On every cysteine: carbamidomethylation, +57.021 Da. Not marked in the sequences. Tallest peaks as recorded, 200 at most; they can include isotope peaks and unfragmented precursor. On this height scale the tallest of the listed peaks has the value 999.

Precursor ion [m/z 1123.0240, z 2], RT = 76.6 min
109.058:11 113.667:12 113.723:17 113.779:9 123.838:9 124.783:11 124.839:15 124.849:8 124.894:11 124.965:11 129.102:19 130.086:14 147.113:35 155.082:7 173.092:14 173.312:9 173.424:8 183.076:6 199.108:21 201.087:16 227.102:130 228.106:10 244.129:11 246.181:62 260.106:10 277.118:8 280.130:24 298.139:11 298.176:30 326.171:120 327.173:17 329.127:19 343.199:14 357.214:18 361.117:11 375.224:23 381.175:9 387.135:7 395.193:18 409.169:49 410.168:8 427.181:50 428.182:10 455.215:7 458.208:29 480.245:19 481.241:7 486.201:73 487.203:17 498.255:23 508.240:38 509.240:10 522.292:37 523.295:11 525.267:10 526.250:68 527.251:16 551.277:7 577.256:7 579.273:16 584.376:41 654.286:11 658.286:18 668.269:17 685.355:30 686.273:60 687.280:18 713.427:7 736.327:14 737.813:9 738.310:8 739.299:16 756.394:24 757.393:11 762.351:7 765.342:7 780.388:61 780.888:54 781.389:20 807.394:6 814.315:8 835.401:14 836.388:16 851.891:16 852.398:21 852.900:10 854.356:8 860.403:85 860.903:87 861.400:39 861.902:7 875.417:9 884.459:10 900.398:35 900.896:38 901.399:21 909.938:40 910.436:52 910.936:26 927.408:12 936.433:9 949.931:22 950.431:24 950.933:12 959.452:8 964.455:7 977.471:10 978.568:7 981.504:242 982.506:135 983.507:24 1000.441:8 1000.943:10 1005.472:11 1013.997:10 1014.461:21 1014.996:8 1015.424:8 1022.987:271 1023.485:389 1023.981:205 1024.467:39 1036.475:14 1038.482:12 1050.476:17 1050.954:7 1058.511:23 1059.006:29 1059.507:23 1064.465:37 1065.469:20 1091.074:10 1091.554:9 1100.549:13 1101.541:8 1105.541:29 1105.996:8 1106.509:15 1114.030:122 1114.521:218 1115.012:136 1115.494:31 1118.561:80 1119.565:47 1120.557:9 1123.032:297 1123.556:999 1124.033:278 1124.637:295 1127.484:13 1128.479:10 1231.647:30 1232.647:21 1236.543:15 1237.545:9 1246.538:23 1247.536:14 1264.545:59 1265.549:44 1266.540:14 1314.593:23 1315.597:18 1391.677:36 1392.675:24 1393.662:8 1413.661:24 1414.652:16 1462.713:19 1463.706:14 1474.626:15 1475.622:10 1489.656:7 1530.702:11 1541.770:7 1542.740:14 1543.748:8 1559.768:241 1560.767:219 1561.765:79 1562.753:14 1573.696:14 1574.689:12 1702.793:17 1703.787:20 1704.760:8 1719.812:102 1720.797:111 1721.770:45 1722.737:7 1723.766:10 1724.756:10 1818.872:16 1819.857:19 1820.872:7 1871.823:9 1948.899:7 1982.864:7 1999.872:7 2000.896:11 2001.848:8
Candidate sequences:
1) EAPEVCPACLHPQAYFEVK 0.99
PTMs: only the fixed ones; Elemental formula: C100H149N25O30S2; Error: -0.4 ppm; Intensity explained: 58%; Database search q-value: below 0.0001
Labelled peaks: 147.113: y1, 246.181: y2, 375.224: y3, 522.292: y4, 685.355: y5, 756.394: y6, 884.459: y7, 981.504: y8, 1118.561: y9, 1231.647: y10, 1391.677: y11, 1462.713: y12, 1559.768: y13, 780.388: y13++, 1719.812: y14, 860.403: y14++, 1818.872: y15, 909.938: y15++, 1022.987: y17++, 1058.511: y18++, 201.087: b2, 298.139: b3, 427.181: b4, 526.250: b5, 1127.484: b10, 1264.545: b11, 1489.656: b13, 1723.766: b15, 1999.872: b17, 1000.441: b17++, 129.102: y1-H2O, 130.086: y1-NH3, 357.214: y3-H2O, 1100.549: y9-H2O, 551.277: y9-NH3++, 1541.770: y13-H2O, 1542.740: y13-NH3, 851.891: y14-NH3++, 183.076: b2-H2O, 280.130: b3-H2O, 409.169: b4-H2O, 508.240: b5-H2O, 668.269: b6-H2O, 1246.538: b11-H2O, 736.327: b13-H2O++, 927.408: b16-NH3++, 173.092: a2, 498.255: a5, 1236.543: a11, 1114.521: p-NH3++, 1123.032: p++, 199.108: internal-PE-CO, 227.102: internal-PE, 260.106: internal-VC, 277.118: internal-FE, 326.171: internal-PEV, 329.127: internal-CPA, 486.201: internal-PEVC, 579.273: internal-PACLH, 228.106: internal-PE isotope, 327.173: internal-PEV isotope, 428.182: b4 isotope, 487.203: internal-PEVC isotope, 509.240: b5-H2O isotope, 523.295: y4 isotope, 527.251: b5 isotope, 757.393: y6 isotope, 780.888: y13++ isotope, 781.389: y13++ 2nd isotope, 852.398: y14-NH3++ isotope, 852.900: y14-NH3++ 2nd isotope, 860.903: y14++ isotope, 861.400: y14++ 2nd isotope, 861.902: y14++ 3rd isotope, 910.436: y15++ isotope, 910.936: y15++ 2nd isotope, 982.506: y8 isotope, 983.507: y8 2nd isotope, 1000.943: b17++ isotope, 1023.485: y17++ isotope, 1023.981: y17++ 2nd isotope, 1059.006: y18++ isotope, 1059.507: y18++ 2nd isotope, 1119.565: y9 isotope, 1128.479: b10 isotope, 1232.647: y10 isotope, 1237.545: a11 isotope, 1247.536: b11-H2O isotope, 1265.549: b11 isotope, 1392.675: y11 isotope, 1463.706: y12 isotope, 1543.748: y13-NH3 isotope, 1560.767: y13 isotope, 1561.765: y13 2nd isotope, 1724.756: b15 isotope

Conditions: Digestion of the proteins employed trypsin. Which instrument and fragmentation? Orbitrap Exploris 480 and HCD.